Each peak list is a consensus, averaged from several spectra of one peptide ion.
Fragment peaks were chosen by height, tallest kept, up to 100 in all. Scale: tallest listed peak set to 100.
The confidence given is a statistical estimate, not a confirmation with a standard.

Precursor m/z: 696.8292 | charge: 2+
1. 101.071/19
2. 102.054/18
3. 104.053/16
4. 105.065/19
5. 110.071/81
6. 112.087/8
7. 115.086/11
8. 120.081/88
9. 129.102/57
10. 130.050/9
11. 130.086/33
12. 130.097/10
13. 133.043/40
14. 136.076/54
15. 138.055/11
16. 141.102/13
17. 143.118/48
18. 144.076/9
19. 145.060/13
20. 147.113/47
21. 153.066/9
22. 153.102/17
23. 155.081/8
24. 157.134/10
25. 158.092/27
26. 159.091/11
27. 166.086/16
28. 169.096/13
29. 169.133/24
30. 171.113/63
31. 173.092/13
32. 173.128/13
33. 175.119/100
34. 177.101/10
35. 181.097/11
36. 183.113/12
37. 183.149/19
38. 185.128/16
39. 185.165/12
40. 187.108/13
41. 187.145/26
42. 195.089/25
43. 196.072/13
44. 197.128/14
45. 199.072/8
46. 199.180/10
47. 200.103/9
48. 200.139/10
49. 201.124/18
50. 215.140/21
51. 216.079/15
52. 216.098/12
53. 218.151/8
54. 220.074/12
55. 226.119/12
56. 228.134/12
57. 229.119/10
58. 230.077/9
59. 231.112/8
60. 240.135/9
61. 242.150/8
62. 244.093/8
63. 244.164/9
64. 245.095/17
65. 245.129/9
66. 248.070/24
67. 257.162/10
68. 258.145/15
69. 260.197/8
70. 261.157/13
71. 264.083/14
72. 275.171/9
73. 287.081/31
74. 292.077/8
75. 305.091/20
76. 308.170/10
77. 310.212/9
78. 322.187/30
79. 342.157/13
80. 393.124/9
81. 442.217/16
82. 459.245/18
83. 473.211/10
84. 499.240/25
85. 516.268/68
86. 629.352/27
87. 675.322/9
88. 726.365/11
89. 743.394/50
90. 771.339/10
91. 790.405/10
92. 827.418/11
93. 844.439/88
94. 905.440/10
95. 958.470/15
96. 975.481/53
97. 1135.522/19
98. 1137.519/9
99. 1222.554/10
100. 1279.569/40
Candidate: IGSC(cam)MTNIGHFR
Probability correct: 0.99
Alternative assignments: none close
Calculated monoisotopic mass: 1391.6438 Da
Explained intensity: 58%
Backbone bonds with an ion: 11 of 11
Protein match: Aconitate hydratase B (acnB, P36683)
Taxon: Escherichia coli
Order taken from the database: none
Peak identities: y1 = 175.119, immonium F = 120.081, y7 = 844.439, immonium H = 110.071, y4 = 516.268, b2 = 171.113, y8 = 975.481, y6 = 743.394, a2 = 143.118, immonium C(cam) = 133.043, y11 = 1279.569, GSC(cam)-H2O internal = 287.081, y2 = 322.187, y5 = 629.352, y1-NH3 = 158.092, y4-NH3 = 499.240, GH internal = 195.089, SC(cam) internal = 248.070, GSC(cam) internal = 305.091, y9 = 1135.522, y3 = 459.245, b2-H2O = 153.102, immonium M = 104.053, y3-NH3 = 442.217, b3 = 258.145, C(cam)M-CO internal = 264.083, GHF internal = 342.157, GS internal = 145.060, SC(cam)-CO internal = 220.074, TN internal = 216.098, NI internal = 228.134, y7-NH3 = 827.418, y6-NH3 = 726.365, y10 = 1222.554, NI-CO internal = 200.139, IGH internal = 308.170, C(cam)MT internal = 393.124, b3-H2O = 240.135, immonium R-NH3 = 112.087, C(cam)M internal = 292.077

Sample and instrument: Organism of origin: Escherichia coli. Fragmentation used: HCD.